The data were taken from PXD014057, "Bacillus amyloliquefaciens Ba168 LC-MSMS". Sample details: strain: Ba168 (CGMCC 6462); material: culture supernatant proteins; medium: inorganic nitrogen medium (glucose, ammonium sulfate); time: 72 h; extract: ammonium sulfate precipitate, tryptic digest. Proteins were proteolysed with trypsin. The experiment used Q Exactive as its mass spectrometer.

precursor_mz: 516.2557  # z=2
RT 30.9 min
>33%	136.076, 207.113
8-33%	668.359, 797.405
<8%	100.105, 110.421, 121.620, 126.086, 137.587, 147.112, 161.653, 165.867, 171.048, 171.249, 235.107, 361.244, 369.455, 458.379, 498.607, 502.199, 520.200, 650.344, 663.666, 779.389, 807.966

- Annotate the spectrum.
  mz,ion
147.11,y1 +K
361.24,y3 +TI
668.36,y6 +GSY
797.41,y7 +E
235.11,b2 +AY
650.34,y6-H2O
779.39,y7-H2O
207.11,a2
136.08,Y immonium

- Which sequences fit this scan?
  1. AYEGSYTIK - 0.98

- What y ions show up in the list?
  y1, y3, y6 and y7.

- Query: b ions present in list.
  b2.